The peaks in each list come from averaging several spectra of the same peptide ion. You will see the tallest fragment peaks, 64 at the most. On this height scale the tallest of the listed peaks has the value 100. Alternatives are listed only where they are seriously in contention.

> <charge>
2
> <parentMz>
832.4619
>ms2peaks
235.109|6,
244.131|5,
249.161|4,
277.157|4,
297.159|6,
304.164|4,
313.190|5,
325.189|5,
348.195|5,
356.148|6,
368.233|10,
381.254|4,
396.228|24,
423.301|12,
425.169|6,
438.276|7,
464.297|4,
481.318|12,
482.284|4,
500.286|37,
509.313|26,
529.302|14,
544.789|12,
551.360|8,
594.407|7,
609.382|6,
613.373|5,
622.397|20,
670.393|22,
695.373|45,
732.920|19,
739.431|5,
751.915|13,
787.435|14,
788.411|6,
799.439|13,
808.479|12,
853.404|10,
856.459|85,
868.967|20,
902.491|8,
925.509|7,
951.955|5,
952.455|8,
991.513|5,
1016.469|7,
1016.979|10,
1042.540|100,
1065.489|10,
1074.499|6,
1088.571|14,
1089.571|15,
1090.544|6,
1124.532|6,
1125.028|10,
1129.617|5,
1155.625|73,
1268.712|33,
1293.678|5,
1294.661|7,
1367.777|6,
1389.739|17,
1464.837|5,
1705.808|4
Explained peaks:
297.159 b4
304.164 y2
325.189 internal GAPV
368.233 a5
381.254 internal APVI
396.228 b5
423.301 internal PVIL
481.318 a6
500.286 y4
509.313 b6
594.407 a7
609.382 internal PVILW
613.373 y5
622.397 b7
670.393 y6
732.920 y13++
799.439 y7
808.479 b8
856.459 y8
1042.540 y9
1155.625 y10
1268.712 y11
1367.777 y12
1464.837 y13
Top hit: AGAPVILWGEGLPVER, probability 0.99
Modifications: none; Monoisotopic mass: 1662.9093 Da; Cleavages seen: 11 of 15

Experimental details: Biological source: Escherichia coli. Peptide fragmentation: HCD.